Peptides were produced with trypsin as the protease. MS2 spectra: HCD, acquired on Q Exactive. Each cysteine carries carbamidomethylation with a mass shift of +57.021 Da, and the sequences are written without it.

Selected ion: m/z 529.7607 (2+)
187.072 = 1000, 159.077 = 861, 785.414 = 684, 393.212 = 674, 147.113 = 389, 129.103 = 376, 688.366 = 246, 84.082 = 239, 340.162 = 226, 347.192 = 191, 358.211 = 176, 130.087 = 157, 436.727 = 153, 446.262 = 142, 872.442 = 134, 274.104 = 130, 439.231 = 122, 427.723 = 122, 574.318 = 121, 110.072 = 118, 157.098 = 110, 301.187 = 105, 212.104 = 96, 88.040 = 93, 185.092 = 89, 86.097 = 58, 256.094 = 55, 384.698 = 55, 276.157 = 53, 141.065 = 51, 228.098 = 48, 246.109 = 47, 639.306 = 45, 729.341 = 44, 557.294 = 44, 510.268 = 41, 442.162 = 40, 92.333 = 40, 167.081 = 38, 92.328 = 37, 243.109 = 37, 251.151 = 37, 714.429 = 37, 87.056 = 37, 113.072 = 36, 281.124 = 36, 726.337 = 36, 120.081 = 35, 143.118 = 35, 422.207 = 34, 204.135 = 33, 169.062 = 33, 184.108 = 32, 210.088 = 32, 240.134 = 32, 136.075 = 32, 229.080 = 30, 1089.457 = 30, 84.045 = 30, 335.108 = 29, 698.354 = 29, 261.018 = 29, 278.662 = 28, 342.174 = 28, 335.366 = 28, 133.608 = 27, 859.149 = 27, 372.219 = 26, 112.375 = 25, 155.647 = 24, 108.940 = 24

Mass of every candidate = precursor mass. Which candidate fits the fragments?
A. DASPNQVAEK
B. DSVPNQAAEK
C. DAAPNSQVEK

DASPNQVAEK (A).

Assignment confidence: 99%
Peak identities:
84.045 → Imm-E-18
84.082 → Imm-K-17
87.056 → Imm-N
88.040 → a1
129.103 → y1-18
130.087 → y1-17
147.113 → y1
157.098 → int. SP-28
159.077 → a2
167.081 → int. SP-18
169.062 → b2-18
184.108 → int. PN-28
185.092 → int. SP
187.072 → b2
212.104 → int. PN
243.109 → int. NQ
246.109 → a3
256.094 → b3-18
274.104 → b3
276.157 → y2
278.662 → y5-18^2
340.162 → int. PNQ
347.192 → y3
384.698 → y7-17^2
393.212 → y7^2
427.723 → y8-18^2
436.727 → y8^2
439.231 → int. PNQV
446.262 → y4
510.268 → int. PNQVA
557.294 → y5-17
574.318 → y5
639.306 → int. PNQVAE
688.366 → y6
785.414 → y7
872.442 → y8